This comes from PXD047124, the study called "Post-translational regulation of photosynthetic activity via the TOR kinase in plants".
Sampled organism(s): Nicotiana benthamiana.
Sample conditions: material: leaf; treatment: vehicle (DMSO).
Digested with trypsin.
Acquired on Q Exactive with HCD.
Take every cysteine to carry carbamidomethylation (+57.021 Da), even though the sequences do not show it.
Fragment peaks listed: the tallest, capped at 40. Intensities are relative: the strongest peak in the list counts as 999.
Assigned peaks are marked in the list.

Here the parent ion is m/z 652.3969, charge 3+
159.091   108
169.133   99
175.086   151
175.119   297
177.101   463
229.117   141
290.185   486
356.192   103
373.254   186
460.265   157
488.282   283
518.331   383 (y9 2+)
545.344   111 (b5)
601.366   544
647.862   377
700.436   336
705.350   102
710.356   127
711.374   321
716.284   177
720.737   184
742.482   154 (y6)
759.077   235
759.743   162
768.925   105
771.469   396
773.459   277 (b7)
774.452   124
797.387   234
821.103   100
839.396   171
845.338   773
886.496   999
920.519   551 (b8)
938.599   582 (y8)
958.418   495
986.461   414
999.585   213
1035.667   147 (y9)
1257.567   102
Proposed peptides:
- KGVLFIDFPPVLQLQLK, 90%
Chemical formula: C96H155N21O22 | Error: +1.7 ppm | Bonds covered: 5 of 16 | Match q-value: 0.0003 | Observed mass: 1954.169 Da | Residues the ladder does not order: K1-F5, I6-D7, P10-V11, L12-K17
Further peaks fit a co-eluting peptide: GHYTEGAELIDAVLDVVR/3 at m/z 653.01, with 175.119 y1, 373.254 y3, 488.282 y4, 601.366 y5, 700.436 y6, 771.469 y7, 845.338 b8, 886.496 y8, 999.585 y9, 1257.567 b12